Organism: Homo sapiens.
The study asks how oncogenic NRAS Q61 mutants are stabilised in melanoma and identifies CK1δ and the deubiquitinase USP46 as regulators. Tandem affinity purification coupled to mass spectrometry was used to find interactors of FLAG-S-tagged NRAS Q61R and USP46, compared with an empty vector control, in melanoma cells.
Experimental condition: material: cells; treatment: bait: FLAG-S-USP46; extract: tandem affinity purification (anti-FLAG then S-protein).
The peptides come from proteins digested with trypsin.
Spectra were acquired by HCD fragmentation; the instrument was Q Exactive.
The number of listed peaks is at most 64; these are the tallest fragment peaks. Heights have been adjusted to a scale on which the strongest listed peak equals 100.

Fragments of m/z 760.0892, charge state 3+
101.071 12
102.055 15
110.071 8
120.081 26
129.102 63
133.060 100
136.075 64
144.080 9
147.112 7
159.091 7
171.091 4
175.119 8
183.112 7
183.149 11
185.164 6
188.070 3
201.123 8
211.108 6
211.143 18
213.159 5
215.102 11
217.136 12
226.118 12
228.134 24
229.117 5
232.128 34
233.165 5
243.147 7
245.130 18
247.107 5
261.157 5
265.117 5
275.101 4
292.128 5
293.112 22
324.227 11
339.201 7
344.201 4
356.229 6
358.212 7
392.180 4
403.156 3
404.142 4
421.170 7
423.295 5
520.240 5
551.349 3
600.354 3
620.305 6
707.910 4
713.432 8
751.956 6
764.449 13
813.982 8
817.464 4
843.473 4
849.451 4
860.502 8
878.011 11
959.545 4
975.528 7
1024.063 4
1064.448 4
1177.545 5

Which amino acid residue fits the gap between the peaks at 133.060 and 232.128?
The match is valine (V): gap 99.068, residue mass 99.068.

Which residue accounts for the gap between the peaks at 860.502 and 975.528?
Measured gap 115.026 versus residue mass 115.027: a match to aspartate (D).

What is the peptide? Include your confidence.
LNKPFLFDTKPLIVQYEVN (almost certain, 99%)

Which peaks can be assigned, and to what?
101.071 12 imm. Q
102.055 15 imm. E
110.071 8 ?
120.081 26 imm. F
129.102 63 ?
133.060 100 y1+
136.075 64 imm. Y
144.080 9 ?
147.112 7 ?
159.091 7 ?
171.091 4 ?
175.119 8 ?
183.112 7 ?
183.149 11 int. PL-CO
185.164 6 int. IV-CO
188.070 3 ?
201.123 8 int. EV-CO
211.108 6 b2-NH3+
211.143 18 int. PL
213.159 5 int. IV
215.102 11 y2-NH3+
217.136 12 ?
226.118 12 ?
228.134 24 b2+
229.117 5 int. EV
232.128 34 y2+
233.165 5 int. FL-CO
243.147 7 int. NK
245.130 18 int. PF
247.107 5 ?
261.157 5 int. FL
265.117 5 int. YE-CO
275.101 4 int. YE-H2O
292.128 5 int. QY
293.112 22 int. YE
324.227 11 int. PLI
339.201 7 b3-NH3+
344.201 4 ?
356.229 6 b3+
358.212 7 int. PFL
392.180 4 int. YEV
403.156 3 ?
404.142 4 ?
421.170 7 int. QYE
423.295 5 int. PLIV
520.240 5 int. VQYE
551.349 3 ?
600.354 3 b5+
620.305 6 int. PFLFD
707.910 4 b12++
713.432 8 b6+
751.956 6 ?
764.449 13 b13++
813.982 8 b14++
817.464 4 ?
843.473 4 b7-NH3+
849.451 4 ?
860.502 8 b7+
878.011 11 b15++
959.545 4 b16++
975.528 7 b8+
1024.063 4 b17++
1064.448 4 ?
1177.545 5 ?

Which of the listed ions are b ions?
b2, b3, b5, b6, b7, b8, b12, b13, b14, b15, b16 and b17.

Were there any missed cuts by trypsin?
None.

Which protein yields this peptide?
Calnexin (CANX, P27824), residues 135 to 153.

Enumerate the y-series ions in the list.
y1 and y2.